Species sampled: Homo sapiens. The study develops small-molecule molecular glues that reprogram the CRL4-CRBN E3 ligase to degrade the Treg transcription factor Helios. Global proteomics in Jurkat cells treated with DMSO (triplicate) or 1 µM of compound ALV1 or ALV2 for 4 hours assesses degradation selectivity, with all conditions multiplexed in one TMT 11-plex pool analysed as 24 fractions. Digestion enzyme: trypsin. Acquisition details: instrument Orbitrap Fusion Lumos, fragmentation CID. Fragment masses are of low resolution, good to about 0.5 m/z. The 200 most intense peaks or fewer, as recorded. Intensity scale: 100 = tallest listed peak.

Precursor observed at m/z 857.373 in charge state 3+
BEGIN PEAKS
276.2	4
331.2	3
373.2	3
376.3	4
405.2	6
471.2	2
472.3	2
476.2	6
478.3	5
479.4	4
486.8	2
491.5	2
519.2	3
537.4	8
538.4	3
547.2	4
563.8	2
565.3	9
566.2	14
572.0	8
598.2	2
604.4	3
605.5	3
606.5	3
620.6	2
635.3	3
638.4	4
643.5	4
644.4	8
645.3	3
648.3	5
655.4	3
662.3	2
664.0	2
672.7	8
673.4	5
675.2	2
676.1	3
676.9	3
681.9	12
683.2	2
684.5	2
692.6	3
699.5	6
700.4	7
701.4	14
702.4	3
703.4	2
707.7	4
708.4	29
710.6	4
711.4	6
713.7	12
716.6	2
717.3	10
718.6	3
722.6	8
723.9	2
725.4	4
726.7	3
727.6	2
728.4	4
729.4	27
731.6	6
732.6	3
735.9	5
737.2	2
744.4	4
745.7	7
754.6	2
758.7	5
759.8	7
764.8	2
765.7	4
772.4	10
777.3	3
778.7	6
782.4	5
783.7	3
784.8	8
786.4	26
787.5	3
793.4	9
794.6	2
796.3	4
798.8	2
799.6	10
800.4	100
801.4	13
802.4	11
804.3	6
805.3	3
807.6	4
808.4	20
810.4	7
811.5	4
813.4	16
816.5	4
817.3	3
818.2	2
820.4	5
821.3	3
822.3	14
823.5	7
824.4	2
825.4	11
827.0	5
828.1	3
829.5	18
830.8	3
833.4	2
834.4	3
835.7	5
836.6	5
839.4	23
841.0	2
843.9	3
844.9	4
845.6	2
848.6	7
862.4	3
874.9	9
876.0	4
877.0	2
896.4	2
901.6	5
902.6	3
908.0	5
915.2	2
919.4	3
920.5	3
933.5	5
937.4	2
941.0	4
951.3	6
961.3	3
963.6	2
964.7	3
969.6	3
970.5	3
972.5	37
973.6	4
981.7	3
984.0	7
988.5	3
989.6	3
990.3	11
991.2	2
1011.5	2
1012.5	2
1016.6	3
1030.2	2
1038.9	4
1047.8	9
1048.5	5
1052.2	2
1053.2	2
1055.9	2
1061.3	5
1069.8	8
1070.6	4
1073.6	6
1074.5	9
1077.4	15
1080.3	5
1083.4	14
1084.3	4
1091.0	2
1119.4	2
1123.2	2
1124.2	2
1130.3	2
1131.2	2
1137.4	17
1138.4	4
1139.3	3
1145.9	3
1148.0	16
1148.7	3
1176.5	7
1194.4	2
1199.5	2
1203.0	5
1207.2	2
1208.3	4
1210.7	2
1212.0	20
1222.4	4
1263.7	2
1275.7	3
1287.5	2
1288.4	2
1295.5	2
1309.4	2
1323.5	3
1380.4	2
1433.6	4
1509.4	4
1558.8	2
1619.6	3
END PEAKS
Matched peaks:
m/z 276.2: y3
m/z 405.2: y4
m/z 476.2: y5
m/z 547.2: y6
m/z 662.3: y7
m/z 822.3: y8
m/z 951.3: y9
m/z 1080.3: y10
m/z 1137.4: y11
m/z 1295.5: y13
m/z 673.4: b4
m/z 786.4: b5
m/z 972.5: b6
m/z 1073.6: b7
m/z 537.4: b7²⁺
m/z 1275.7: b9
m/z 681.9: b10²⁺
m/z 717.3: b11²⁺
m/z 874.9: b14²⁺
m/z 1047.8: b17²⁺
m/z 1083.4: b18²⁺
m/z 1148.0: b19²⁺
m/z 1212.0: b21²⁺
m/z 708.4: b11-H2O²⁺
m/z 1074.5: b18-H2O²⁺
m/z 787.5: b5 M+1
m/z 973.6: b6 M+1
m/z 1138.4: y11 M+1
Suggested sequence: (tmt)-DNLTLWTSDSAGEEC(cam)DAAEGAE (probable)
Elemental formula: C102[13C]4H161N26[15N]O45S
Backbone bonds with an ion: 16 of 21
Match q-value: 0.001
Protein's organism: Homo sapiens
Cleavage: one end was not made by the enzyme
Order not fixed by the main ion series: D1-T4, S8-D9, G20-A21